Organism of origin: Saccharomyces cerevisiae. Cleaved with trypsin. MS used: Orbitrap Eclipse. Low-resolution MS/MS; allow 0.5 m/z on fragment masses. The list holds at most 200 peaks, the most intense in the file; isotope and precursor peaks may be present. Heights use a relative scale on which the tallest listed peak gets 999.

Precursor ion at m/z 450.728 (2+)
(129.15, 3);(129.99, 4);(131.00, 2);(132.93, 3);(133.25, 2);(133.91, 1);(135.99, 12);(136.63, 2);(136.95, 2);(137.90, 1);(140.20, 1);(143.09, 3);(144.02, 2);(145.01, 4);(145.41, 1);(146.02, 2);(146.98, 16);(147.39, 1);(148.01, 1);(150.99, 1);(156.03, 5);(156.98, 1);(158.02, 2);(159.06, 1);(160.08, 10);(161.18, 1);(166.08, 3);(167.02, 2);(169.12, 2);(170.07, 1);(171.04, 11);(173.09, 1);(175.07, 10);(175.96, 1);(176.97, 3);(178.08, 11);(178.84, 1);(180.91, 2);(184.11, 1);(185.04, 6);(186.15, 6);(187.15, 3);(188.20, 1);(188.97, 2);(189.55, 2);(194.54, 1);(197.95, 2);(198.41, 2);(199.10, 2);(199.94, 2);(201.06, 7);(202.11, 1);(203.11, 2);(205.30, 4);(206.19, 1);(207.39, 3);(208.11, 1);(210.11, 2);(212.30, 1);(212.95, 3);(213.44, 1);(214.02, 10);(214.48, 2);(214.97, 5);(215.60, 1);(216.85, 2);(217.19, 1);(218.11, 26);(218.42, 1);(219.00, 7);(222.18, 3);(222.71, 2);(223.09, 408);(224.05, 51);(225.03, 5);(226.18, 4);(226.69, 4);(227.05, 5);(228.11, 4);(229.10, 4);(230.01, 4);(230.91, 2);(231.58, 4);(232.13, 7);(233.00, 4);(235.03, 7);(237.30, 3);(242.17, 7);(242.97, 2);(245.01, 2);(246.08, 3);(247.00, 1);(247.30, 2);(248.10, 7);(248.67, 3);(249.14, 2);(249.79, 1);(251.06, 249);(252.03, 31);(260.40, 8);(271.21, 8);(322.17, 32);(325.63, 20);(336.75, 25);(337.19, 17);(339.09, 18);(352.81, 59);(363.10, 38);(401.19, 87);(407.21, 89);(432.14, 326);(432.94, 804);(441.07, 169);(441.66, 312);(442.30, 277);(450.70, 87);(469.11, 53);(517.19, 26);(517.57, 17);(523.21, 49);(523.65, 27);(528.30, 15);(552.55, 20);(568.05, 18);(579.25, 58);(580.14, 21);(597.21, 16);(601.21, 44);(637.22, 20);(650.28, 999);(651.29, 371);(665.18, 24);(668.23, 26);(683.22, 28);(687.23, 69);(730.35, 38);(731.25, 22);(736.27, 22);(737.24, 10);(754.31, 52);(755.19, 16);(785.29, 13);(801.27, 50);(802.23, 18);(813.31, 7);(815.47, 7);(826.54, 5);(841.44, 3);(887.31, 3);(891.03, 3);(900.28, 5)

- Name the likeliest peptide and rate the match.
  SYAM(ox)TLAK
Certainty: confident

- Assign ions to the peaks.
  y2 = 218.11, y4 = 432.14, y5 = 579.25, y6 = 650.28, y7^2+ = 407.21, b2 = 251.06, b3 = 322.17, b4 = 469.11, b6 = 683.22, b7 = 754.31, b6-18 = 665.18, b7-18 = 736.27, a2 = 223.09, prec-18^2+ = 441.66, y5 13C = 580.14, y6 13C = 651.29, b7-18 13C = 737.24, b7 13C = 755.19

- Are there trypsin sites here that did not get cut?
  No, none.